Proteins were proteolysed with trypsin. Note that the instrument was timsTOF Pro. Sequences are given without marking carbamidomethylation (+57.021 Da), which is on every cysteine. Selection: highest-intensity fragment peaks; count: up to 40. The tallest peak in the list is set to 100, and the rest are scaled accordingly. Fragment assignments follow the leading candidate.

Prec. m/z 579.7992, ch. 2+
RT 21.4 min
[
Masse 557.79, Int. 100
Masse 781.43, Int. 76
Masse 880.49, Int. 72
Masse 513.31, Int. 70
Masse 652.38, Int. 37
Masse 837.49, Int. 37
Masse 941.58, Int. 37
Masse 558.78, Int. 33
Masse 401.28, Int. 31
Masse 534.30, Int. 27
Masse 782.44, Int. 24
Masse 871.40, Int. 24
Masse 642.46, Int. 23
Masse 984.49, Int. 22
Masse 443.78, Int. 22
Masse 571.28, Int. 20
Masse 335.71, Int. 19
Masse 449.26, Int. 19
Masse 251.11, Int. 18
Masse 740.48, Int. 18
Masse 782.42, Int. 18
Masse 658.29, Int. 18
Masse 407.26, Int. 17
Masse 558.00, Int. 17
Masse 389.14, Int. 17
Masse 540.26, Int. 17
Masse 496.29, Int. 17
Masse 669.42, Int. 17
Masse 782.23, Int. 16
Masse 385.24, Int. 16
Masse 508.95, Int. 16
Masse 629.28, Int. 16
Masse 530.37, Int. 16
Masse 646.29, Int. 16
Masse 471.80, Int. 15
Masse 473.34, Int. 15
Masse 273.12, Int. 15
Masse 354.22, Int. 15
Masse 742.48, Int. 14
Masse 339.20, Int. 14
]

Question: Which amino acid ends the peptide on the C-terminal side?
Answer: R, arginine.

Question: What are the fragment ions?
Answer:
* 781.43 = y6-NH3
* 880.49 = y7-NH3
* 513.31 = y4
* 652.38 = y5-NH3
* 871.40 = b7
* 984.49 = b8
* 571.28 = prec-NH3++
* 449.26 = y7++
* 496.29 = y4-NH3
* 669.42 = y5
* 646.29 = b5

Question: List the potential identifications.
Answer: TCVERPQLR
How sure: confident

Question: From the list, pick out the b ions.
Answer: b5, b7 and b8.

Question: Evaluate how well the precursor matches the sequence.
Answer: The calculated m/z comes out at 579.8060, for an error of -11.8 ppm.